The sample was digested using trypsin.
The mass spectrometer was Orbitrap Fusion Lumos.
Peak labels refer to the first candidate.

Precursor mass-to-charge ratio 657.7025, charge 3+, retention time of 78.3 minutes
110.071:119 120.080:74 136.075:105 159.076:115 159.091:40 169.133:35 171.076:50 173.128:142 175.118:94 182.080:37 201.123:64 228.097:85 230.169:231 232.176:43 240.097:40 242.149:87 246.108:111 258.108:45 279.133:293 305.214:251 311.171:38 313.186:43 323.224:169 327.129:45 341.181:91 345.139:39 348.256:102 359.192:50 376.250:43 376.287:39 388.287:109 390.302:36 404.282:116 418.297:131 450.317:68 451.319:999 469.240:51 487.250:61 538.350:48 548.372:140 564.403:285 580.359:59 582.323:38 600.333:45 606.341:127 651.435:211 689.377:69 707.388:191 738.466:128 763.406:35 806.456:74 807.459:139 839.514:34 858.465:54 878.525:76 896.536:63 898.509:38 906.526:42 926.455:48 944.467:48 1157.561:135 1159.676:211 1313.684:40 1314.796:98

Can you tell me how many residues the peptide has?
Length: 17 residues.

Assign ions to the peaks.
451.319 y1 +K[+304.2071]
564.403 y2 +L
651.435 y3 +S
738.466 y4 +S
839.514 y5 +T
896.536 y6 +G
159.076 b2 +TG
246.108 b3 +S
359.192 b4 +L
487.250 b5 +Q
600.333 b6 +L
878.525 y6-H2O
228.097 b3-H2O
341.181 b4-H2O
469.240 b5-H2O
582.323 b6-H2O
944.467 b10-H2O
305.214 whole tag

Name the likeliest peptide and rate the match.
TGSLQLSSTSIGTSSLK[+304.2071]
Certainty: 99%

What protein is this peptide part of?
Cordon-bleu protein-like 1 (Cobll1, Q3UMF0), residues 382 to 398.